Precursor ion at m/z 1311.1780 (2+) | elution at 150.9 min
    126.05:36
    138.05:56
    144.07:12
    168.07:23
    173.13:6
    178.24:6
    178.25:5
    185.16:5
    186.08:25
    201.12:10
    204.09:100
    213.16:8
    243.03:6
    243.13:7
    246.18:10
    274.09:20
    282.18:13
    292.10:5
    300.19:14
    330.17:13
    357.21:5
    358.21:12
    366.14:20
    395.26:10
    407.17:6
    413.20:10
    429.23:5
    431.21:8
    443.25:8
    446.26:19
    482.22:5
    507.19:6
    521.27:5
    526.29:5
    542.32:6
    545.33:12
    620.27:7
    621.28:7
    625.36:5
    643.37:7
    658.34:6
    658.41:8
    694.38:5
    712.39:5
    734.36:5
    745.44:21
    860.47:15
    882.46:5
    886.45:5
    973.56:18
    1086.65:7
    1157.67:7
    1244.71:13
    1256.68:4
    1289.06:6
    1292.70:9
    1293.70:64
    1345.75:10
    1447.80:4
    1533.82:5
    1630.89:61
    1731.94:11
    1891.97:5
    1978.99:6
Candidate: LVSLETSC(+57.02)TPSTTSAILDSLVAEVK [0.99]
Molecular formula: C112H193N27O42S
Precursor mass error: -3.9 ppm
Intensity explained: 38%
Backbone bonds with an ion: 18 of 24
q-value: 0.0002
Order taken from the database: L1-V2, L4-E5, S11-T12, A15-I16, A22-E23, V24-K25
Peak labels:
    126.05:36 "n/a"
    138.05:56 "n/a"
    144.07:12 "n/a"
    168.07:23 "n/a"
    173.13:6 "n/a"
    178.24:6 "n/a"
    178.25:5 "n/a"
    185.16:5 "a2"
    186.08:25 "n/a"
    201.12:10 "n/a"
    204.09:100 "n/a"
    213.16:8 "b2"
    243.03:6 "n/a"
    243.13:7 "n/a"
    246.18:10 "y2"
    274.09:20 "n/a"
    282.18:13 "b3-H2O"
    292.10:5 "n/a"
    300.19:14 "b3"
    330.17:13 "int SLE"
    357.21:5 "y3-H2O"
    358.21:12 "n/a"
    366.14:20 "n/a"
    395.26:10 "b4-H2O"
    407.17:6 "n/a"
    413.20:10 "n/a"
    429.23:5 "y4-NH3"
    431.21:8 "int SLET"
    443.25:8 "n/a"
    446.26:19 "y4"
    482.22:5 "n/a"
    507.19:6 "n/a"
    521.27:5 "n/a"
    526.29:5 "n/a"
    542.32:6 "b5"
    545.33:12 "y5"
    620.27:7 "n/a"
    621.28:7 "n/a"
    625.36:5 "b6-H2O"
    643.37:7 "b6"
    658.34:6 "n/a"
    658.41:8 "y6"
    694.38:5 "n/a"
    712.39:5 "b7-H2O"
    734.36:5 "n/a"
    745.44:21 "y7"
    860.47:15 "y8"
    882.46:5 "n/a"
    886.45:5 "n/a"
    973.56:18 "y9"
    1086.65:7 "n/a"
    1157.67:7 "y11"
    1244.71:13 "y12"
    1256.68:4 "n/a"
    1289.06:6 "n/a"
    1292.70:9 "n/a"
    1293.70:64 "n/a"
    1345.75:10 "y13"
    1447.80:4 "n/a"
    1533.82:5 "y15"
    1630.89:61 "y16"
    1731.94:11 "y17"
    1891.97:5 "y18"
    1978.99:6 "y19"

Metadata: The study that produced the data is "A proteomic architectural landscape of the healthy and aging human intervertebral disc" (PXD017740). The sample material stems from Homo sapiens. Conditions of this sample: material: intervertebral disc; extract: 4M guanidine hydrochloride extract, tryptic peptides; fraction: high pH reversed-phase fraction 2. Protease used: trypsin. Mass spectrometer: Orbitrap Fusion Lumos. Fragmentation method: HCD.